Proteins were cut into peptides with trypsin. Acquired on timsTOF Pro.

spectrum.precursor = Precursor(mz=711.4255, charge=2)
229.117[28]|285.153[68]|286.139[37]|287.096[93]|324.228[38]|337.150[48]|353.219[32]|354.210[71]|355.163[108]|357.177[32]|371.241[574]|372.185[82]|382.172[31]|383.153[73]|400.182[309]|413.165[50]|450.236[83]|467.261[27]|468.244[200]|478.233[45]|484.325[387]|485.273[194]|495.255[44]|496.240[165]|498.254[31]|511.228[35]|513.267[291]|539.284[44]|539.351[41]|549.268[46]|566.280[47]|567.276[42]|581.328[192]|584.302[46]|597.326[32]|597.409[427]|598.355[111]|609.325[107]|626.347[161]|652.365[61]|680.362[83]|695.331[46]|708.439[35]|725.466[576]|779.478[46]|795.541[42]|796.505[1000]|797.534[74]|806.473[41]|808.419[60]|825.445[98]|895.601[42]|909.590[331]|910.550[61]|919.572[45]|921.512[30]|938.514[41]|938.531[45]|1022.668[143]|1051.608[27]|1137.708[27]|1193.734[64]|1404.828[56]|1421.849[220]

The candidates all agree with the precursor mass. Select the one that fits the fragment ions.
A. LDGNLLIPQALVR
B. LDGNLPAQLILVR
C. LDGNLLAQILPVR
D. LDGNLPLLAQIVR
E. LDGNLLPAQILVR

Pick C, LDGNLLAQILPVR. Number of matched b and y ions: 9 for A, 7 for B, 16 for C, 7 for D and 9 for E.

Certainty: very high, 99%
Explained peaks:
229.12	b2
285.15	GNL internal
286.14	b3
287.10	DGN internal
324.23	ILP internal
354.21	y3-NH3
371.24	y3
372.19	a4
382.17	b4-H2O
383.15	b4-NH3
400.18	b4
484.33	y4
485.27	a5
495.26	b5-H2O
496.24	b5-NH3
513.27	b5
597.41	y5
598.36	a6
609.33	b6-NH3
626.35	b6
680.36	b7-NH3
708.44	y6-NH3
725.47	y6
779.48	y7-NH3
796.51	y7
808.42	b8-NH3
825.45	b8
909.59	y8
921.51	b9-NH3
938.53	b9
1022.67	y9
1051.61	b10
1193.73	y11
1421.85	precursor